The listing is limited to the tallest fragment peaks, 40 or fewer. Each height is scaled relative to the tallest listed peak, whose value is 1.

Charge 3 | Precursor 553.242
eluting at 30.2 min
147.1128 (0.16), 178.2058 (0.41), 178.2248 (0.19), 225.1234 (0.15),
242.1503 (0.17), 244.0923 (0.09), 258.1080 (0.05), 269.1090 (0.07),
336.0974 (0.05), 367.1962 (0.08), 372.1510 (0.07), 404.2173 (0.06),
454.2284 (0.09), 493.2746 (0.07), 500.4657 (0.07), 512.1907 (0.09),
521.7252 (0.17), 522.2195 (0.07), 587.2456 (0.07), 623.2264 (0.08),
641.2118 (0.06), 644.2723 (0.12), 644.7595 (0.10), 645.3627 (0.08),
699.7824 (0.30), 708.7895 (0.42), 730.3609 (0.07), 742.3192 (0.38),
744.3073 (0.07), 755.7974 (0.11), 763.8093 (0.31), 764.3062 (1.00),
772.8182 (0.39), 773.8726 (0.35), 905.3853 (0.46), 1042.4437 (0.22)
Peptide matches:
#1 IQENMHYGC(+57.02)ASGYK, confident
Mods: carbamidomethylation on C9
Elemental formula: C70H104N20O23S2
Explained intensity: 73%
Cleavages seen: 10 of 13
Protein: Coagulation factor XIII B chain (F13B, F6XAB8)
Protein positions: 110-123
Observed mass: 1656.704 Da
Fragment ions: 147.11 = y1; 225.12 = b2-17; 242.15 = b2; 244.09 = internal-EN; 258.11 = internal-QE; 269.11 = internal-MH; 367.20 = y3; 372.15 = internal-QEN; 454.23 = y4; 512.19 = internal-ENMH; 521.73 = y9^2; 587.25 = y10^2; 644.27 = y11^2; 699.78 = y12-18^2; 708.79 = y12^2; 742.32 = y7; 763.81 = y13-18^2; 764.31 = y13-17^2; 772.82 = y13^2; 905.39 = y8; 1042.44 = y9

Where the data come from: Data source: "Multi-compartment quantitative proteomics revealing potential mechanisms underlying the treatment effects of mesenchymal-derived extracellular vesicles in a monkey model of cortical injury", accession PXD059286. The sample is from Macaca mulatta. Experimental condition: material: depleted plasma; health: cortical injury of primary motor cortex; time: 14 days after injury (before second infusion). Proteins were cut into peptides with trypsin. Tandem mass spectra were obtained on Orbitrap Fusion Lumos by means of HCD fragmentation.